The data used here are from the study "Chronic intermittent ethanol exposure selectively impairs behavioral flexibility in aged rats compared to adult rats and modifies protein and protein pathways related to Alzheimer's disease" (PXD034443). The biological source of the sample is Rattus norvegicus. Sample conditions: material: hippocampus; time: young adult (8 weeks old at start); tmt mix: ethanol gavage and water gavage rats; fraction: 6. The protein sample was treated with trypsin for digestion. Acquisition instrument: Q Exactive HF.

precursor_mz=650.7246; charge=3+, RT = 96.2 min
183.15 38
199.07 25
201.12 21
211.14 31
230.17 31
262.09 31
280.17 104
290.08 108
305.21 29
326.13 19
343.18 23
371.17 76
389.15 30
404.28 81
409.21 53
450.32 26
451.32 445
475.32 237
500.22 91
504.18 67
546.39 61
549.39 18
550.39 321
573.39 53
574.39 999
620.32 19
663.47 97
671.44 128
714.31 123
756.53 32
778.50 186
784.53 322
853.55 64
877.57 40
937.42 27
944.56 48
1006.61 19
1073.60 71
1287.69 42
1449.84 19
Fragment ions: 183.15 [int PL-CO], 211.14 [int PL], 262.09 [int C(cam)E-CO], 290.08 [int C(cam)E], 305.21 [intact tag], 371.17 [int PLC(cam)], 389.15 [int C(cam)EV], 404.28 [b1], 451.32 [y1], 475.32 [b2], 500.22 [int PLC(cam)E], 504.18 [int C(cam)EVD], 546.39 [a3], 550.39 [y2], 574.39 [b3], 663.47 [y3], 671.44 [b4], 714.31 [int PLC(cam)EVD], 756.53 [a5], 778.50 [y4], 784.53 [b5], 877.57 [y5], 944.56 [b6], 1006.61 [y6], 1073.60 [b7], 1287.69 [b9]
Shortlist:
  (tmtpro)-VAVPLC(cam)EVDLVK(tmtpro) - 99%
Formula: C76[13C]14H154N16[15N]4O24S
Precursor error: +0.2 ppm
Matched intensity: 88%
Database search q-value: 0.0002
Protein: Synaptotagmin-17 (Syt17, Q62807)
Protein's organism: Rattus norvegicus